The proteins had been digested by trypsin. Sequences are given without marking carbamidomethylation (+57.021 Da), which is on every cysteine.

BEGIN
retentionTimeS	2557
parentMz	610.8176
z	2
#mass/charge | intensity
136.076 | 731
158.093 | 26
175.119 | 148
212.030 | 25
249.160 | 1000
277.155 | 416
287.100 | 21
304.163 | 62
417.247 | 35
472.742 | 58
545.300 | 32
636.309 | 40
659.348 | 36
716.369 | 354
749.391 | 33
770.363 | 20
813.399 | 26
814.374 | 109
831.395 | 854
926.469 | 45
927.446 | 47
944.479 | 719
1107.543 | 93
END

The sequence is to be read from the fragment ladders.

A neutral mass of 1219.621 Da follows from the precursor at m/z 610.8176 with charge 2+.

y series read C-terminus first; origin at water plus a proton (19.018):
y1 175.119: +156.101 = R
y2 304.163: +129.044 = E
y3 417.247: +113.084 = L/I
y4 545.300: +128.053 = Q
y5 659.348: +114.048 = N
y6 716.369: +57.021 = G
y7 831.395: +115.026 = a mass that would fit D
y8 944.479: +113.084 = L/I
y9 1107.543: +163.064 = Y
How far from the last y ion to MH+? 113.08 = L/I

Result: LYL[115.026 Da]GNQLER, incomplete where a mass is shown. Leu and Ile weigh the same, so both are written L.

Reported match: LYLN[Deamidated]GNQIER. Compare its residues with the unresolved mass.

N[Deamidated] weighs 115.027, for the gap of 115.026.
Peptide mass: 1219.620 Da (calculated).

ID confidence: 0.99
Marked peaks:
- 249.160: a2
- 831.395: y7
- 136.076: imm. Y
- 944.479: y8
- 277.155: b2
- 716.369: y6
- 175.119: y1
- 814.374: y7-NH3
- 1107.543: y9
- 304.163: y2
- 472.742: y8²⁺
- 927.446: y8-NH3
- 926.469: y8-H2O
- 659.348: y5
- 417.247: y3
- 545.300: y4
- 158.093: y1-NH3
- 287.100: internal N[Deamidated]GN